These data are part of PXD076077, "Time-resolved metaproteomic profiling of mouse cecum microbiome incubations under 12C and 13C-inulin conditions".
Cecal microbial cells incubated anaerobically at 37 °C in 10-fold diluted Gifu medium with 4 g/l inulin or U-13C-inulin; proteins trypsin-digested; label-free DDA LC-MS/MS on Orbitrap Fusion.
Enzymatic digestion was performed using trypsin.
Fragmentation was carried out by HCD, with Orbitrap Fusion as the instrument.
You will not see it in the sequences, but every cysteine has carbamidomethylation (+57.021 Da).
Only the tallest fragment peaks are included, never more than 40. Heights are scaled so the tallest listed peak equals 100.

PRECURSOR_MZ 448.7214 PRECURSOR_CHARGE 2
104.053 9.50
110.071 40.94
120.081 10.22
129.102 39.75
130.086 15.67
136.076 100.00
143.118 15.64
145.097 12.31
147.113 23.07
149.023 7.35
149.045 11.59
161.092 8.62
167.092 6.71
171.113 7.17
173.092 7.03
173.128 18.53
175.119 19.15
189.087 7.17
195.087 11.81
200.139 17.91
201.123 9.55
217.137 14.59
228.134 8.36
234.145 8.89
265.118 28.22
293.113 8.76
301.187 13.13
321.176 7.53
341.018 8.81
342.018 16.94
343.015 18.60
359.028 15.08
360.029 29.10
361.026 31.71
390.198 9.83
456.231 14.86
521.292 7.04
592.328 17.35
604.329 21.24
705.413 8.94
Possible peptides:
- YETLNEK (0.70)
Neutral mass: 895.428 Da
Fragment assignments: 129.102 = y1-H2O, 130.086 = y1-NH3, 136.076 = Imm-Y, 147.113 = y1, 265.118 = a2, 293.113 = b2, 390.198 = y3, 604.329 = y5